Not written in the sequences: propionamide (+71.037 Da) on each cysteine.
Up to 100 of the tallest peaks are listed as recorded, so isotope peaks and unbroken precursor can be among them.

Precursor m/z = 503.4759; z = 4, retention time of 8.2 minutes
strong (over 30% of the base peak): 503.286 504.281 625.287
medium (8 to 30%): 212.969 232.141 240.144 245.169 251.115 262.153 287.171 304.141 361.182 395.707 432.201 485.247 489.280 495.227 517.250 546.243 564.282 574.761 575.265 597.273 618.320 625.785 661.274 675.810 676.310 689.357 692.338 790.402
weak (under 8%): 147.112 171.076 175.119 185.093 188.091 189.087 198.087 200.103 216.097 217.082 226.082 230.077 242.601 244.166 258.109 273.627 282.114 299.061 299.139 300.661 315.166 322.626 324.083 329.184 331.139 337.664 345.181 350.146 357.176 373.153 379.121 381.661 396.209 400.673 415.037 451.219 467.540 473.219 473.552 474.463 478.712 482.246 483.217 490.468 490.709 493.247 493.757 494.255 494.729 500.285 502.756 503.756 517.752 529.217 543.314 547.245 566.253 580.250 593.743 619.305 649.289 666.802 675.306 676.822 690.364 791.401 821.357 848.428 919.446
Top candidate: RM[Oxidation]QNDTTDNETAEKEGR
How sure: 0.99
Could also be: none close
Chemical formula: C76H127N27O35S; Calculated mass: 2009.8709 Da; Precursor mass error: +1.8 ppm; Matched intensity: 43%; Backbone bonds with an ion: 15 of 16; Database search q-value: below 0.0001; Observed mass: 2009.874 Da; Stretches of unproven order: R1-M2
Peak labels: y1 at 175.119, int DT-CO at 189.087, int DT at 217.082, int ND at 230.077, y2 at 232.141, b2-CH4SO at 240.144, b4++ at 273.627, y5-H2O++ at 300.661, b2 at 304.141, b5-NH3++ at 322.626, int AEK at 329.184, b5++ at 331.139, y6++ at 345.181, y3 at 361.182, b6-NH3++ at 373.153, b6++ at 381.661, y7++ at 395.707, y7++ isotope at 396.209, b3 at 432.201, y8-H2O++ at 451.219, b4-CH4SO at 482.246, y4 at 489.280, y9++ at 517.250, y9++ isotope at 517.752, b4-NH3 at 529.217, b4 at 546.243, b4 isotope at 547.245, y10-NH3++ at 566.253, y10++ at 574.761, y10++ isotope at 575.265, b5-CH4SO at 597.273, y5 at 618.320, y11++ at 625.287, y11++ isotope at 625.785, b5 at 661.274, y12-H2O++ at 666.802, y12++ at 675.810, y12++ isotope at 676.310, y6 at 689.357, y6 isotope at 690.364, y7 at 790.402, y7 isotope at 791.401, y8 at 919.446
Likely co-fragmented peptide: ASGVQAQM[Oxidation]AK, charge 2, m/z 503.75; its peaks: y1 at 147.112, b3 at 216.097, b4 at 315.166, y4 at 493.247, y5 at 564.282, y6 at 692.338, y8 at 848.428

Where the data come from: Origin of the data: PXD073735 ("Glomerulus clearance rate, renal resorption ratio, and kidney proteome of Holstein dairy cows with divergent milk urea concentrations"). The sample analysed here came from Bos taurus. Sample details: strain: German Holstein; material: kidney cortex and medulla; medium: total mixed ration, 15% crude protein. Protein cleavage by trypsin. Spectra were acquired on Q Exactive HF.